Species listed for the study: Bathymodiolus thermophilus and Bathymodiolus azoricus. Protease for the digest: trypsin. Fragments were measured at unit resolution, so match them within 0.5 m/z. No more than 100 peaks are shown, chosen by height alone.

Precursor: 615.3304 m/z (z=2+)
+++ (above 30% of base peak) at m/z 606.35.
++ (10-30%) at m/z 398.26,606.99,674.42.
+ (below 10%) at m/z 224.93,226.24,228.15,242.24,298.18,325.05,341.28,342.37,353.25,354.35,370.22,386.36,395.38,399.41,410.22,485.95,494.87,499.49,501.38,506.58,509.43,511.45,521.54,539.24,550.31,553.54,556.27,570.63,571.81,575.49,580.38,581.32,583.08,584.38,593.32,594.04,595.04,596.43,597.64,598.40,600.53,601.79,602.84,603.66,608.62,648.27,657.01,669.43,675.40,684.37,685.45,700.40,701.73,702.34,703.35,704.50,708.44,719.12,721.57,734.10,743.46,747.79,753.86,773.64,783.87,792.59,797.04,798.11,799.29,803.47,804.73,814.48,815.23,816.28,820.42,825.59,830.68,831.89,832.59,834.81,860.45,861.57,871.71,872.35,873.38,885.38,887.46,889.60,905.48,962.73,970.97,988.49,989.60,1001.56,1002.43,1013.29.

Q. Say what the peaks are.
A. y3 at 341.28, b3-NH3 at 353.25, b3-NH3+i at 354.35, y4 at 398.26, y4+i at 399.41, y9-H2O^2 at 485.95, y9^2 at 494.87, y5 at 511.45, b5-NH3 at 539.24, precursor-H2O^2 at 606.35, y6 at 674.42, y6+i at 675.40, b6-NH3 at 702.34, b6-NH3+i at 703.35, y8 at 860.45, y8+i at 861.57, b8-NH3 at 872.35, b8-NH3+i at 873.38, y9 at 988.49, y9+i at 989.60

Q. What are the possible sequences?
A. {"QLQGEYLGPPK": "very strong"}

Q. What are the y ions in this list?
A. y3, y4, y5, y6, y8 and y9.

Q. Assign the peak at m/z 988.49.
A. mz=988.49; ion=y9; description=the last 9 residues (QGEYLGPPK), charge 1+